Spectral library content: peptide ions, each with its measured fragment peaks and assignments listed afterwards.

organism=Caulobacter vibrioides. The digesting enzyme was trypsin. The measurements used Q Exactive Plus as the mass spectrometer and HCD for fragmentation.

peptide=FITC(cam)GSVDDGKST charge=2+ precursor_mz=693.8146
* 97.292 : 69
* 119.081 : 175
* 120.081 : 613 = immonium F
* 129.102 : 553
* 143.117 : 49
* 147.112 : 41
* 169.133 : 394
* 175.118 : 49
* 185.165 : 44
* 186.124 : 61 = GK internal
* 189.087 : 39 = y2-H2O
* 217.137 : 693
* 228.438 : 57
* 233.141 : 42
* 233.165 : 999 = a2
* 245.131 : 337
* 261.159 : 378 = b2
* 262.086 : 84 = TC(cam) internal
* 316.169 : 74
* 362.207 : 82 = b3
* 392.212 : 71 = y4
* 398.165 : 70
* 445.213 : 49
* 507.240 : 76 = y5
* 571.804 : 63
* 622.262 : 66 = y6
* 637.323 : 47
* 655.452 : 360
* 656.444 : 65
* 865.384 : 173 = y9
* 942.521 : 167
* 1025.411 : 238 = y10
* 1126.456 : 300 = y11
* 1142.603 : 265
Conf.: very high, 99%